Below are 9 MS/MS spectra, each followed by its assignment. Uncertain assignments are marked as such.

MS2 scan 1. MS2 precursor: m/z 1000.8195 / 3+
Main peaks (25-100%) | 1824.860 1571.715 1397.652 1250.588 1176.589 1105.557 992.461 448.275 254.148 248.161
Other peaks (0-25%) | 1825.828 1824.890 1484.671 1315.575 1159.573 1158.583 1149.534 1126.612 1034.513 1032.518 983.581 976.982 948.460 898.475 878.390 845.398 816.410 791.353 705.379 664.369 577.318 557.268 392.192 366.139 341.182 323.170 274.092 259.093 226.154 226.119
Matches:
1. [+57.0215]-KLSENTDFLAPGVSSFTDSNQQESITK (prob. 0.60)
2. K[+57.0215]LSENTDFLAPGVSSFTDSNQQESITK (prob. 0.05)
3. none of these (prob. 0.35)
These differ only in where the modification sits.
Ion assignments for the first candidate: int(APG) at 226.119, y_2 at 248.161, int(PGV) at 254.148, int(PGVS) at 341.182, y_4 at 448.275, y_5 at 577.318, y_6 at 705.379, y_7-NH3 at 816.410, b_7 at 845.398, y_18^2 at 948.460, b_8 at 992.461, y_9 at 1034.513, b_9 at 1105.557, y_10 at 1149.534, b_10-H2O at 1158.583, b_10-NH3 at 1159.573, b_10 at 1176.589, y_11 at 1250.588, y_12 at 1397.652, y_13 at 1484.671, y_14 at 1571.715, y_17 at 1824.860

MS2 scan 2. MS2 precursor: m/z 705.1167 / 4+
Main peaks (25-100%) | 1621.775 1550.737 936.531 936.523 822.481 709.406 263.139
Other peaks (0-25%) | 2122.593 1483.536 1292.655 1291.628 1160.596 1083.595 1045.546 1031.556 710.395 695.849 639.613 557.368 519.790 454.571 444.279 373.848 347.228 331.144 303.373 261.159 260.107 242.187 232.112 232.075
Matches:
1. [+57.0215]-LVRPADINFLAC[+57.0215]VMEC[+57.0215]EGKLPSLK (prob. 0.55)
2. LVRPAD[+57.0215]INFLAC[+57.0215]VMEC[+57.0215]EGKLPSLK (prob. 0.10)
3. none of these (prob. 0.35)
These differ only in where the modification sits.
Ion assignments for the first candidate: int(AC[+57.0215]) at 232.075, int(C[+57.0215]V-CO) at 232.112, a_2 at 242.187, int(C[+57.0215]V) at 260.107, int(FL) at 261.159, int(AC[+57.0215]V) at 331.144, y_3 at 347.228, y_4 at 444.279, y_5 at 557.368, y_12^2 at 695.849, b_6 at 709.406, b_7 at 822.481, b_8 at 936.523, y_9 at 1031.556, b_9 at 1083.595, y_10 at 1160.596, y_11 at 1291.628, y_13 at 1550.737, y_14 at 1621.775

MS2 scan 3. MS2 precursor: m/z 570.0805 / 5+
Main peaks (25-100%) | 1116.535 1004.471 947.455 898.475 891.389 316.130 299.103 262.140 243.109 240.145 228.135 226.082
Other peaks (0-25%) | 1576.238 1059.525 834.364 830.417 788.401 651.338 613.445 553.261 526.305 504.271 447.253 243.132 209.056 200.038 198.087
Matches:
1. SM[+15.9949]GGKEDLIWELLNQAQEHFGK[+57.0215]DK (prob. 0.30)
2. SM[+15.9949]GGKEDLIWELLNQAQEH[+57.0215]FGKDK (prob. 0.05)
3. none of these (prob. 0.65)
These differ only in where the modification sits.
Ion assignments for the first candidate: y_2 at 262.140, y_3 at 447.253, y_4 at 504.271, y_5 at 651.338, y_6 at 788.401, b_8 at 834.364, b_9 at 947.455, y_9 at 1116.535

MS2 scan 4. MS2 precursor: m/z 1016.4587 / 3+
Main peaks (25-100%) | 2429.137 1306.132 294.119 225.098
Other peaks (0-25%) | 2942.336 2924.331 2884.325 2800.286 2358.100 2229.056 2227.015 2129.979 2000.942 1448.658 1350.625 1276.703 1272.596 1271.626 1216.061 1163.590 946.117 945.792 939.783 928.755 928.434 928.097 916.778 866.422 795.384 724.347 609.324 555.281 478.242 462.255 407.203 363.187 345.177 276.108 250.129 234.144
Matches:
1. SHC[+57.0215]IAEVENDE[+57.0215]M[+15.9949]PADLPSLAADFVESK (prob. 0.10)
2. SHC[+57.0215]IAE[+57.0215]VENDEM[+15.9949]PADLPSLAADFVESK (prob. 0.05)
3. SHC[+57.0215]IAEVE[+57.0215]NDEM[+15.9949]PADLPSLAADFVESK (prob. 0.05)
4. SHC[+57.0215]IAEVENDEM[+15.9949]PAD[+57.0215]LPSLAADFVESK (prob. 0.05)
5. none of these (prob. 0.75)
These differ only in where the modification sits.
Ion assignments for the first candidate: b_2 at 225.098, y_2 at 234.144, y_3-H2O at 345.177, y_3 at 363.187, y_4 at 462.255, y_5 at 609.324, y_6 at 724.347, y_7 at 795.384, y_8 at 866.422, y_11 at 1163.590, y_26-H2O at 2942.336

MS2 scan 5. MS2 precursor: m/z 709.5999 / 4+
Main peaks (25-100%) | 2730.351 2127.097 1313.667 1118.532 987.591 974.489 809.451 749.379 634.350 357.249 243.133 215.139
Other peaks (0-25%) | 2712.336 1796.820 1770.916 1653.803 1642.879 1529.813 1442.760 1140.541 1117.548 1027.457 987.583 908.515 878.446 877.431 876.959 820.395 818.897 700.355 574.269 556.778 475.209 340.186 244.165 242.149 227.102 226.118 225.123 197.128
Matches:
1. LVRPEVDVMC[+57.0215]TAFH[+57.0215]DNEETFLKK (prob. 0.15)
2. LVRPEVDVMC[+57.0215]TAFHDNEETFLK[+57.0215]K (prob. 0.05)
3. LVRPEVDVMC[+57.0215]TAFHDNEE[+57.0215]TFLKK (prob. 0.05)
4. LVRPEVDVMC[+57.0215]TAFHDNE[+57.0215]ETFLKK (prob. 0.05)
5. none of these (prob. 0.70)
These differ only in where the modification sits.
Ion assignments for the first candidate: b_7 at 809.451, y_13^2 at 818.897, b_8 at 908.515, b_17-NH3^2 at 1027.457, y_14 at 1796.820

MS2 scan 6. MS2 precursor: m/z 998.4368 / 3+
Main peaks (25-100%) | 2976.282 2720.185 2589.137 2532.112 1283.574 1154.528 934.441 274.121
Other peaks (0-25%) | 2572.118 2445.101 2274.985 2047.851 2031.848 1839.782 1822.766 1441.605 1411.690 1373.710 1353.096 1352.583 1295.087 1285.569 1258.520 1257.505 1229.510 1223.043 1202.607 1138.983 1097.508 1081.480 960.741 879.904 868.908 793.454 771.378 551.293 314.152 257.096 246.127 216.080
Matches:
1. LC[+57.0215]MGSGLNLC[+57.0215]EPNNKEGYYGYTGAFR and a sodium ion in place of a proton (+21.982 Da), position not fixed by the fragments (prob. 0.90)
Ion assignments: a_2 at 246.127, b_2 at 274.121, y_5 at 551.293, y_7 at 771.378, y_15^2 at 868.908, y_8 at 934.441, y_25^3 at 960.741, y_9 at 1097.508, y_10 at 1154.528, y_21^2 at 1223.043, a_11 at 1229.510, b_11 at 1257.505, y_11 at 1283.574, y_23^2 at 1295.087, y_12 at 1411.690, b_16-NH3 at 1822.766, b_16 at 1839.782, y_17 at 2047.851, y_19 at 2274.985, y_21 at 2445.101, y_22 at 2532.112, y_23-NH3 at 2572.118, y_23 at 2589.137, y_24 at 2720.185

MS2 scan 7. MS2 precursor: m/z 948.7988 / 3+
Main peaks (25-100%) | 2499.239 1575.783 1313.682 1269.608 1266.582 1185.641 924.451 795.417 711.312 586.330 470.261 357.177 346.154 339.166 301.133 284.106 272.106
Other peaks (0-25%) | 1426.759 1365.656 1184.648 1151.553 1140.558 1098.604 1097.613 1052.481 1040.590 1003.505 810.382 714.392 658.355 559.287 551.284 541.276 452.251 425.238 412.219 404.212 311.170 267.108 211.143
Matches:
1. [+57.0215]-C[+57.0215]KPVNTFVHEPLVDVQNVC[+57.0215]FQEK (prob. 0.45)
2. C[+57.0215]K[+57.0215]PVNTFVHEPLVDVQNVC[+57.0215]FQEK (prob. 0.25)
3. none of these (prob. 0.30)
These differ only in where the modification sits.
Ion assignments for the first candidate: int(PL) at 211.143, int(HE) at 267.108, int(PVN) at 311.170, b_2 at 346.154, y_3 at 404.212, int(PVNT) at 412.219, int(PLVD) at 425.238, y_4 at 551.284, int(PVNTF) at 559.287, int(PVNTFV) at 658.355, y_5 at 711.312, y_6 at 810.382, b_8 at 1003.505, y_8 at 1052.481, b_9 at 1140.558, y_9 at 1151.553, y_10 at 1266.582, b_10 at 1269.608, y_11 at 1365.656, y_13 at 1575.783, y_21 at 2499.239

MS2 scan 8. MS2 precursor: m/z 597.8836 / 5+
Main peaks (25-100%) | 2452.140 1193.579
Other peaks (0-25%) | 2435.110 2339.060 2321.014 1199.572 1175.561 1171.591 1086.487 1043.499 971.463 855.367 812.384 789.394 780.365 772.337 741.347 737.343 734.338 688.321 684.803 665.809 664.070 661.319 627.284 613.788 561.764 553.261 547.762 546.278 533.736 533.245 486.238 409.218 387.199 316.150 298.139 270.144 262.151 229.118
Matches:
1. IDSLLENDRQQTH[+57.0215]MLDVMQDHFSR (prob. 0.20)
2. IDSLLENDRQQTHMLD[+57.0215]VMQDHFSR (prob. 0.05)
3. none of these (prob. 0.75)
These differ only in where the modification sits.
Ion assignments for the first candidate: b_2 at 229.118, y_2 at 262.151, b_3-H2O at 298.139, b_3 at 316.150, y_3 at 409.218, y_4 at 546.278, y_17^3 at 734.338, y_16^2 at 1043.499

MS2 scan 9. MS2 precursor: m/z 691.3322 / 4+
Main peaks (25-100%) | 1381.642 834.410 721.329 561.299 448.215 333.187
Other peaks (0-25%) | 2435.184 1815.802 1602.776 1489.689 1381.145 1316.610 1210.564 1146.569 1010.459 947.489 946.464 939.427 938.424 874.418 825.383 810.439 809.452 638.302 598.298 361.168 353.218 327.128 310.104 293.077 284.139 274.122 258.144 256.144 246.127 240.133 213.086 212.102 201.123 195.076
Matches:
1. NPDPWAKN[+0.9840]LNEKDYELLC[+57.0215]LDGTR (prob. 0.40)
2. NPDPWAKNLN[+0.9840]EKDYELLC[+57.0215]LDGTR (prob. 0.35)
3. none of these (prob. 0.25)
These differ only in where the modification sits.
Ion assignments for the first candidate: b_2-NH3 at 195.076, b_2 at 212.102, int(PD) at 213.086, int(EK-H2O) at 240.133, int(LC[+57.0215]-CO) at 246.127, int(PW-CO) at 256.144, int(EK) at 258.144, int(LC[+57.0215]) at 274.122, int(PW) at 284.139, b_3-NH3 at 310.104, b_3 at 327.128, y_3 at 333.187, y_6^2 at 361.168, y_4 at 448.215, y_5 at 561.299, int(PWAKN[+0.9840]) at 598.298, y_6 at 721.329, y_7 at 834.410, y_8 at 947.489, b_15 at 1815.802

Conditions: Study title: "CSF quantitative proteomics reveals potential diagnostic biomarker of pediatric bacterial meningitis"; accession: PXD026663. The sample was obtained from Homo sapiens. Label-free proteomics of cerebrospinal fluid from children with bacterial meningitis, viral meningitis and non-infected hospital controls. The aim is to find proteins that distinguish bacterial meningitis from the other groups as diagnostic biomarkers. Protein digestion was performed with trypsin. Acquisition was done on Q Exactive. Charge deconvolution was applied to those fragments whose charge was readable.